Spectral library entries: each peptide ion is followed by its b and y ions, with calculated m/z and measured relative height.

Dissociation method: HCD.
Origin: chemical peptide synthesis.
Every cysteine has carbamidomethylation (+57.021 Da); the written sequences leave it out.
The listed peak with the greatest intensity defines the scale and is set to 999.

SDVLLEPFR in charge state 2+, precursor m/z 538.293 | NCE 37
175.1190	224	y1
203.0663	349	b2
302.1347	511	b3
322.1874	21	y2
415.2187	69	b4
419.2401	757	y3
528.3028	6	b5
548.2827	401	y4
661.3668	999	y5
774.4509	743	y6
873.5193	155	y7
988.5462	11	y8

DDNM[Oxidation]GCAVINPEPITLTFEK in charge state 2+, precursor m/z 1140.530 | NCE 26
147.1128	22	y1
276.1554	36	y2
345.1041	31	b3
423.2238	90	y3
492.1395	109	b4
524.2715	178	y4
549.1609	46	b5
637.3555	67	y5
709.1916	113	b6
738.4033	162	y6
780.2287	208	b7
851.4873	12	y7
866.4529	13	y15^2
879.2971	478	b8
894.9637	5	y16^2
948.5400	394	y8
968.4814	38	y17^2
992.3812	420	b9
1077.5826	40	y9
1106.4241	252	b10
1174.6354	999	y10
1203.4769	7	b11
1288.6783	931	y11
1332.5195	58	b12
1401.7625	520	y12
1500.8308	136	y13
1542.6562	14	b14
1571.8679	88	y14
1731.8986	9	y15
1756.7881	6	b16
1788.9200	31	y16

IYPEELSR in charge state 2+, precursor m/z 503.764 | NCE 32
175.1190	46	y1
262.1510	28	y2
277.1547	83	b2
365.6901	945	y6^2
375.2350	87	y3
447.2218	41	y7^2
504.2776	378	y4
632.2926	1	b5
633.3203	263	y5
730.3730	999	y6
893.4363	29	y7

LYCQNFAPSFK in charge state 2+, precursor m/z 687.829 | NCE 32
147.1128	89	y1
277.1547	173	b2
294.1812	136	y2
381.2133	91	y3
437.1853	87	b3
478.2660	999	y4
549.3031	320	y5
549.7555	112	y9^2
565.2439	12	b4
631.2872	18	y10^2
679.2868	10	b5
696.3715	180	y6
810.4145	312	y7
826.3552	13	b6
938.4730	196	y8
1081.4772	51	b9
1098.5037	394	y9
1261.5670	52	y10

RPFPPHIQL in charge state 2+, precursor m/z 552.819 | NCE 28
132.1019	281	y1
260.1605	361	y2
352.7081	327	y6^2
366.7007	844	b6^2
373.2445	205	y3
401.2296	106	b3
423.2427	409	b7^2
487.2720	999	b8^2
704.4090	187	y6
732.3940	532	b6
845.4781	588	b7

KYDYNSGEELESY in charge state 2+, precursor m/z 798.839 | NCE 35
182.0812	999	y1
269.1132	908	y2
292.1656	40	b2
398.1558	32	y3
407.1925	91	b3
479.2010	10	b8^2
543.7224	25	b9^2
570.2559	64	b4
640.2825	15	y5
684.2988	44	b5
771.3308	54	b6
828.3522	64	b7
957.3948	149	b8
1086.4375	304	b9
1199.5215	77	b10
1328.5641	40	b11
1415.5962	8	b12

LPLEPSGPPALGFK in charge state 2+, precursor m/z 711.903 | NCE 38
147.1128	254	y1
211.1441	999	b2
294.1812	96	y2
324.2282	219	b3
351.2027	155	y3
453.2708	275	b4
464.2867	110	y4
485.7715	77	y10^2
632.3766	147	y6
694.3770	64	b7
729.4294	269	y7
786.4509	206	y8
873.4828	144	y9
970.5356	757	y10
1099.5782	90	y11
1212.6624	61	y12

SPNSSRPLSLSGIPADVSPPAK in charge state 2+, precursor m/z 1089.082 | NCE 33
147.1128	28	y1
185.0921	29	b2
218.1499	25	y2
315.2027	174	y3
412.2554	999	y4
499.2875	151	y5
592.3069	25	b12^2
598.3559	79	y6
629.3002	55	b6
648.8489	24	b13^2
713.3828	20	y7
790.4073	11	b16^2
839.4370	14	b8
881.4727	133	y9
883.4576	11	b18^2
926.4690	13	b9
1039.5531	28	b10
1126.5851	24	b11
1138.6102	13	y12
1183.6066	47	b12
1296.6907	313	b13
1464.7805	22	b15
1548.8632	27	y16
1579.8075	288	b16
1678.8759	61	b17
1765.9080	213	b18

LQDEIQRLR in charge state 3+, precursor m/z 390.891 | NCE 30
175.1190	178	y1
242.1499	61	b2
286.6850	32	y4^2
288.2030	60	y2
343.2270	152	y5^2
357.1768	5	b3
407.7483	521	y6^2
444.3041	7	y3
465.2618	999	y7^2
529.2911	891	y8^2
572.3627	20	y4
685.4468	8	y5
883.4632	10	b7